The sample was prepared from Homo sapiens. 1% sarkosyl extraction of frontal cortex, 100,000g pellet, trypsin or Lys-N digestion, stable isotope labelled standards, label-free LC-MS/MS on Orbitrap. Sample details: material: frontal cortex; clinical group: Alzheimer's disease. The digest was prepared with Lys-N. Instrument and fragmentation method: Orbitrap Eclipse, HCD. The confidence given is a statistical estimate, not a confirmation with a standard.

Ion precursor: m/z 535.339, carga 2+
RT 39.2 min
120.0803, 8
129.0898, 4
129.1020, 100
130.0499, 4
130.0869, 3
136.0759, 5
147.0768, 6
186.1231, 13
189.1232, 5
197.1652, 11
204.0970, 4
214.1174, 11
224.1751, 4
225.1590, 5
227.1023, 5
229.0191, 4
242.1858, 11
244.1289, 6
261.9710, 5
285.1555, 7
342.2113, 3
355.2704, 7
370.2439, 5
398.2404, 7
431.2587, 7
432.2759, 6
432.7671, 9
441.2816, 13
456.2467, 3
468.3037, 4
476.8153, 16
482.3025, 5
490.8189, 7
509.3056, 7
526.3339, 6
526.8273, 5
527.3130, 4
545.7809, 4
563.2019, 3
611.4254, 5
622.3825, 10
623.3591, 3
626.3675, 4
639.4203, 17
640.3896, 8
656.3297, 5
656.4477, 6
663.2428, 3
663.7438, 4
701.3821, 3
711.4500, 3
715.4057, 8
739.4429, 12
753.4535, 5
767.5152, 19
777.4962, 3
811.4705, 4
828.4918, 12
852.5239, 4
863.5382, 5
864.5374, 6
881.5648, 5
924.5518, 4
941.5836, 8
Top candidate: KLLGNIKNVA 0.99
Modified residues: none
Elemental formula: C48H88N14O13
Bonds covered: 8 of 9
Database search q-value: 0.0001
Protein's organism: Homo sapiens
Measured neutral mass: 1068.663 Da
Order taken from the database: G4-N5
Peaks accounted for: 767.52: b7 | 639.42: b6 | 441.28: b8++ | 828.49: y8 | 242.19: b2 | 622.38: b6-NH3 | 432.77: b8-NH3++ | 715.41: y7 | 941.58: y9 | 509.31: b5-NH3 | 490.82: b9++ | 285.16: y3-H2O | 398.24: internal LLGN | 355.27: b3 | 431.26: y4 | 432.28: b8-H2O++ | 864.54: b8-NH3 | 526.33: b5 | 189.12: y2 | 611.43: a6 | 482.30: b9-NH3++ | 526.83: p-NH3++ | 225.16: b2-NH3 | 881.56: b8 | 863.54: b8-H2O | 924.55: y9-NH3 | 224.18: b2-H2O | 811.47: y8-NH3 | 527.31: y5-NH3 | 342.21: internal KNV